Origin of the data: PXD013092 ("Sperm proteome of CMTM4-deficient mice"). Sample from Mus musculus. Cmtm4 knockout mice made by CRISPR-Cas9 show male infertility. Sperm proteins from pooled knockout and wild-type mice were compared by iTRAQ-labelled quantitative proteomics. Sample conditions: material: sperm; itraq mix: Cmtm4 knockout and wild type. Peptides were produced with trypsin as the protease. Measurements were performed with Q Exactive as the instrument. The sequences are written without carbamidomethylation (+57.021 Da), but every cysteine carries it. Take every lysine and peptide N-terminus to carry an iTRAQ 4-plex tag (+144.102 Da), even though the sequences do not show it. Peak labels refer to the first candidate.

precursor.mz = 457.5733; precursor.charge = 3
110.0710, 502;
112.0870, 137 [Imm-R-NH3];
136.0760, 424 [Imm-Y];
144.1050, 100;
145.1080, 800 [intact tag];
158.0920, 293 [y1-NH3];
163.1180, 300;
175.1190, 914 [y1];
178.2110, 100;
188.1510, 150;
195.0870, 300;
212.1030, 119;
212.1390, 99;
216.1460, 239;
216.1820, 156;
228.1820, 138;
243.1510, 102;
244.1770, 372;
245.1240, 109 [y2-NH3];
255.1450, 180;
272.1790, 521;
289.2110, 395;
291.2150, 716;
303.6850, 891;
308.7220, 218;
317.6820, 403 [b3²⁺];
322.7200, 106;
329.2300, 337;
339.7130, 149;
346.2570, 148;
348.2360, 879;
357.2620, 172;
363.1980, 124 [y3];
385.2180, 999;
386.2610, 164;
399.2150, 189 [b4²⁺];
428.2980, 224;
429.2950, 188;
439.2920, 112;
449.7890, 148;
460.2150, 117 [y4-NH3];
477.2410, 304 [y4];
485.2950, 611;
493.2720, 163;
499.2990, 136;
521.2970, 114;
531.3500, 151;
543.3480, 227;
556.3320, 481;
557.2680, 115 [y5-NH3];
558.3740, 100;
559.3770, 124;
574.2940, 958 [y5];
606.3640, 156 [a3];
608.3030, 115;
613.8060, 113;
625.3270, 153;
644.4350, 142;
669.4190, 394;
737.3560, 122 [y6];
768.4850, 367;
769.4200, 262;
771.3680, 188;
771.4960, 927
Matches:
1) KGCYPNTSR - 0.99
Modifications: only the fixed ones
Formula: C52[13C]6H95N17[15N]2O17S
Calculated monoisotopic mass: 1369.7016 Da
Matched intensity: 27%
Cleavages seen: 5 of 8
Taxon: Mus musculus
Observed mass: 1369.698 Da